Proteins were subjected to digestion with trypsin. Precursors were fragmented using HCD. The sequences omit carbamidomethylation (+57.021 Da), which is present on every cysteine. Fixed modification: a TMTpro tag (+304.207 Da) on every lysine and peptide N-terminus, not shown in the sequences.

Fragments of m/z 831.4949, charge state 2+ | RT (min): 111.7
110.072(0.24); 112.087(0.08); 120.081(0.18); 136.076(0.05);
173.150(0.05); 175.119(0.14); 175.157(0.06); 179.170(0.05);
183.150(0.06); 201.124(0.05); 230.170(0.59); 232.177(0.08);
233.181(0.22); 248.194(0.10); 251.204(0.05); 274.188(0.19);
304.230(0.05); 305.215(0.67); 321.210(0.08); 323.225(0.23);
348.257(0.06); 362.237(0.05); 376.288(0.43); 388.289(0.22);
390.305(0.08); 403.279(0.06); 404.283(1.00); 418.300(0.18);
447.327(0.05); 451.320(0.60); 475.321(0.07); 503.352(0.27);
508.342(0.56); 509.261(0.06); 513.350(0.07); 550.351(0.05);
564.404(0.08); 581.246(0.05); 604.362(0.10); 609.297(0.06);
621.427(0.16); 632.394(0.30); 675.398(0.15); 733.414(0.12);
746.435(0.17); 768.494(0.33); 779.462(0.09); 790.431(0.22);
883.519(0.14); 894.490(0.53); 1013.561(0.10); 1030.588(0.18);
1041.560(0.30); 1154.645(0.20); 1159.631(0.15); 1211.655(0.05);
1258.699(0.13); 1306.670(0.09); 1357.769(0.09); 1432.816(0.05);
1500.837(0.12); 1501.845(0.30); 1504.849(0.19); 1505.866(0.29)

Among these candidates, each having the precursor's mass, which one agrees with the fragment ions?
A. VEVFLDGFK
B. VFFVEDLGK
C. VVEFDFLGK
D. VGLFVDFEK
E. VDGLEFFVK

Answer: C
Number of matched b and y ions: 8 for A, 8 for B, 16 for C, 4 for D and 4 for E.

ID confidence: 99%
Fragment matches: 404.283 [b1+], 305.215 [intact tag], 451.320 [y1+], 508.342 [y2+], 894.490 [b5+], 376.288 [a1+], 768.494 [y4+], 632.394 [b3+], 1041.560 [b6+], 503.352 [b2+], 1154.645 [b7+], 1030.588 [y6+], 120.081 [F immonium], 621.427 [y3+], 1159.631 [y7+], 883.519 [y5+], 1258.699 [y8+], 1013.561 [y6-NH3+], 779.462 [b4+], 1211.655 [b8+]